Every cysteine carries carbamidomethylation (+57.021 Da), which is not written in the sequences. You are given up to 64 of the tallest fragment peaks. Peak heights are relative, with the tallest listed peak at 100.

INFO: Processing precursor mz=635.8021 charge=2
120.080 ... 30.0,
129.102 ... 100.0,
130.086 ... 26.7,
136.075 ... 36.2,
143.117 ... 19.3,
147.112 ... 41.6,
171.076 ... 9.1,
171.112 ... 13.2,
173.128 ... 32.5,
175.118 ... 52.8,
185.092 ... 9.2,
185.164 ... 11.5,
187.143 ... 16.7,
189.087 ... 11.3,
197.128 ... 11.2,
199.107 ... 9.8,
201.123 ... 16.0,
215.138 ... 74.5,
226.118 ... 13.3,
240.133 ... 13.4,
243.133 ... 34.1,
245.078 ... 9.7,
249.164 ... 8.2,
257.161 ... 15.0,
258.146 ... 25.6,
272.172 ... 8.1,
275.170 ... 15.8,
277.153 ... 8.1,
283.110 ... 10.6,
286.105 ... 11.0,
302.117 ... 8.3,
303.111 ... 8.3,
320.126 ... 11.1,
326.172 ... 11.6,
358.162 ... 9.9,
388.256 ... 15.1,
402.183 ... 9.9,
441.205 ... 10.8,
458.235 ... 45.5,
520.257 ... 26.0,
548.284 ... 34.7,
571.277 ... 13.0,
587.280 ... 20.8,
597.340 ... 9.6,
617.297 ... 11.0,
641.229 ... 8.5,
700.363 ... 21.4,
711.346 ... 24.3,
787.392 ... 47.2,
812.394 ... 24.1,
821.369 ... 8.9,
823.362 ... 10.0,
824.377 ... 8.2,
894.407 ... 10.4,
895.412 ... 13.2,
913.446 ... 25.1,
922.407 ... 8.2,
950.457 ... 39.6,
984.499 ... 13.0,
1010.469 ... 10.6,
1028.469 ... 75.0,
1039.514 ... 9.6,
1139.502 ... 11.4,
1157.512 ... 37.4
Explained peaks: nothing assigned
Peptide: no reliable match
Neutral mass: 1269.590 Da

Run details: Protease: trypsin. Note that the instrument was Orbitrap Fusion Lumos.